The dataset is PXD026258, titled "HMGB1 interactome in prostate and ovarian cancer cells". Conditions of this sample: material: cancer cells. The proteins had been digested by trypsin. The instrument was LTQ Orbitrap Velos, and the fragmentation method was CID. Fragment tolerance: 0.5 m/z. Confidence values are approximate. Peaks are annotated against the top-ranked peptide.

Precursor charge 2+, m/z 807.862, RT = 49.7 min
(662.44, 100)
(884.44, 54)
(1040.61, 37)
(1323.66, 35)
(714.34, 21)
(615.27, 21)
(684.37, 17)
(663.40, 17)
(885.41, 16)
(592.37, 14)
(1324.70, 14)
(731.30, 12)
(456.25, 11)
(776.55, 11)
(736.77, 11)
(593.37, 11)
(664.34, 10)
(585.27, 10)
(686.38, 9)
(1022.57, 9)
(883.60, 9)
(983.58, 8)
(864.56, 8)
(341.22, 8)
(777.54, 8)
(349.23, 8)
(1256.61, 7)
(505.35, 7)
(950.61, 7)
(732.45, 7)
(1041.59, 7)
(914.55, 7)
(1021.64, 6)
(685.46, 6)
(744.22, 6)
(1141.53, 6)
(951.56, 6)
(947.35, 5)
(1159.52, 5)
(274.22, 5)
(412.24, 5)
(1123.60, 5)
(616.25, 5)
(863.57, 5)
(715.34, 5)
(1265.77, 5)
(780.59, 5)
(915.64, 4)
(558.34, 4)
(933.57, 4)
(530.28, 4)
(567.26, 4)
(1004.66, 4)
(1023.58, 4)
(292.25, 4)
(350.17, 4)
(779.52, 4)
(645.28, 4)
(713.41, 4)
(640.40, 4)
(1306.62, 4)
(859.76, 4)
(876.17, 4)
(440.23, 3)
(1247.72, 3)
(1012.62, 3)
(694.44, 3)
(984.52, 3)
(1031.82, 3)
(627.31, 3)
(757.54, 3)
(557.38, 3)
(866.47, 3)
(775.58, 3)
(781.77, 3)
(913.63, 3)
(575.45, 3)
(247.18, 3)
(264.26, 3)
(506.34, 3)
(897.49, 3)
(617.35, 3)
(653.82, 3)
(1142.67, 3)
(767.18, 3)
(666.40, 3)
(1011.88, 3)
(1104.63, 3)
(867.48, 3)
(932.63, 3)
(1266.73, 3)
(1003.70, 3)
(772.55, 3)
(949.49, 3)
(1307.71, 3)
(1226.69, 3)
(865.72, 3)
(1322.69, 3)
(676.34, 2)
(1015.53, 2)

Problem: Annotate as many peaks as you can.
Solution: y4 456.25 | y5 +E 585.27 | y6 +V 684.37 | y8 +AE 884.44 | y9 +V 983.58 | y10 +G 1040.61 | y11 +W 1226.69 | y12 +P 1323.66 | y12^2 662.44 | b2 +QY 292.25 | b4 +PW 575.45 | b6 +GV 731.30 | b10 1159.52 | y5-H2O 567.26 | y8-H2O 866.47 | y10-H2O 1022.57 | y12-NH3 1306.62 | b2-H2O 274.22 | b4-H2O 557.38 | b4-NH3 558.34 | b5-NH3 615.27 | b6-H2O 713.41 | b6-NH3 714.34 | b8-NH3 914.55 | b9-H2O 1012.62 | b10-H2O 1141.53 | b11-NH3 1256.61 | a2 264.26 | b5-NH3 13C 616.25 | y6 13C 685.46 | b6-NH3 13C 715.34 | b6 13C 732.45 | y8 13C 885.41 | b8-NH3 13C 915.64 | y9 13C 984.52 | y10 13C 1041.59 | y12-NH3 13C 1307.71 | y12 13C 1324.70

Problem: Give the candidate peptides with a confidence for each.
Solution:
* QYPWGVAEVENGEH (99%)

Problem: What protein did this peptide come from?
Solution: Septin-7 (SEPTIN7, Q16181), residues 266 to 279.